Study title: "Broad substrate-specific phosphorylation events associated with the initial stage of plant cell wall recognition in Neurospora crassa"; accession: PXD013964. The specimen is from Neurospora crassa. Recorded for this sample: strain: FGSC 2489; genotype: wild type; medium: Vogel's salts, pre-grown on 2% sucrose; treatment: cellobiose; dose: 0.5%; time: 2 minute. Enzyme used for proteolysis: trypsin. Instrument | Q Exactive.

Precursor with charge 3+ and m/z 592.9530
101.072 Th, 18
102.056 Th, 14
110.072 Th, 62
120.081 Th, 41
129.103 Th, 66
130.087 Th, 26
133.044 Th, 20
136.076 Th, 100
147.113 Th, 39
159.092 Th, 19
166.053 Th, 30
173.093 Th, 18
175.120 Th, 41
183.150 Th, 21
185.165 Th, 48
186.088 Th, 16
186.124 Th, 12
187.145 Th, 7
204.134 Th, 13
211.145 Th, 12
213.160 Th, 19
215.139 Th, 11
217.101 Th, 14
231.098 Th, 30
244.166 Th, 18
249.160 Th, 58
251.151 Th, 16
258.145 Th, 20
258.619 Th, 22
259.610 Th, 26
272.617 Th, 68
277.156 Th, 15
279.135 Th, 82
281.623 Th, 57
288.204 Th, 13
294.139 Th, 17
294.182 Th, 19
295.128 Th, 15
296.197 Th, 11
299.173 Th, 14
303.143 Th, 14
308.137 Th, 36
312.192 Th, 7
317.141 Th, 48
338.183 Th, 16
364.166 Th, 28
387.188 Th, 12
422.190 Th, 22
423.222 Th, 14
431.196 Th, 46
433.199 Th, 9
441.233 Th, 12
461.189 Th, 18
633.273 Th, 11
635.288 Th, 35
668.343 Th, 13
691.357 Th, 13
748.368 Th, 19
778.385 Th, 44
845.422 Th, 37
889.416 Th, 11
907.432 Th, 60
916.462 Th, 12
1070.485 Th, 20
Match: HDAHTALDAPLTEEEK (prob. 99%)
Chemical formula: C75H117N21O29
Error: +2.6 ppm
Bond coverage: 8 of 15
Taxon: Neurospora crassa
Measured neutral mass: 1775.837 Da
Labelled peaks:
102.056: immonium E
110.072: immonium H
129.103: y(1)-H2O
130.087: y(1)-NH3
147.113: y(1)
231.098: b(4)²⁺
258.145: y(2)-H2O
258.619: y(4)-H2O²⁺
272.617: b(5)-H2O²⁺
281.623: b(5)²⁺
294.182: internal PLT-H2O
308.137: b(6)-H2O²⁺
312.192: internal PLT
317.141: b(6)²⁺
387.188: y(3)-H2O
422.190: b(8)-H2O²⁺
431.196: b(8)²⁺
441.233: internal PLTE
461.189: b(4)
633.273: b(6)
635.288: y(5)
748.368: y(6)
845.422: y(7)
916.462: y(8)